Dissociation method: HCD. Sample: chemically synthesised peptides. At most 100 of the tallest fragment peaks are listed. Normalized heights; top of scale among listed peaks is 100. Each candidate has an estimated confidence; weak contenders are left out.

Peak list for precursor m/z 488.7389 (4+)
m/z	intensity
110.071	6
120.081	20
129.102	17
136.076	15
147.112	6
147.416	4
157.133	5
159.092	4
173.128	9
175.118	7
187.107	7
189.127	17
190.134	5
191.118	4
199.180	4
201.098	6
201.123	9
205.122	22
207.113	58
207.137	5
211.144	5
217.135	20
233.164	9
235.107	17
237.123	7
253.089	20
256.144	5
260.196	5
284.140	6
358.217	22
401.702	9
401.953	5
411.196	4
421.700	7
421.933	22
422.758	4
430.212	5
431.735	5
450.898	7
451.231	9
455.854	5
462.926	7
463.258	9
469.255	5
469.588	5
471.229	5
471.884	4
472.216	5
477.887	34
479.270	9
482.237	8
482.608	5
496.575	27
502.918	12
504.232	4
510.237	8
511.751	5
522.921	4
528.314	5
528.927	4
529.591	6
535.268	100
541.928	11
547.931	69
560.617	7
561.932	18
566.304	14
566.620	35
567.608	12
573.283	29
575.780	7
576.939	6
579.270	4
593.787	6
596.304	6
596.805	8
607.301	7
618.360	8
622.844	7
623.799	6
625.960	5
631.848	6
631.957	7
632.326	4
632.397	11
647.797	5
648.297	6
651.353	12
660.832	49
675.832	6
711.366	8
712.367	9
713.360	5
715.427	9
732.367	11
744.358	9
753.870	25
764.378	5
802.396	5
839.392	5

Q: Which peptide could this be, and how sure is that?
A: SFNPWGLQC[+57.0215]HQAHLTR (confidence 0.99)

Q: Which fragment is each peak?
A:
mz,ion
110.071,immonium H
120.081,immonium F
159.092,immonium W
175.118,y1
207.113,a2
235.107,b2
401.702,y13 4+
401.953,y13 4+ 13C
430.212,y14 4+
431.735,y7 2+
502.918,y12 3+
511.751,y8 2+
535.268,y13 3+
573.283,y14 3+
575.780,y9 2+
632.326,y10 2+
660.832,y11 2+
753.870,y12 2+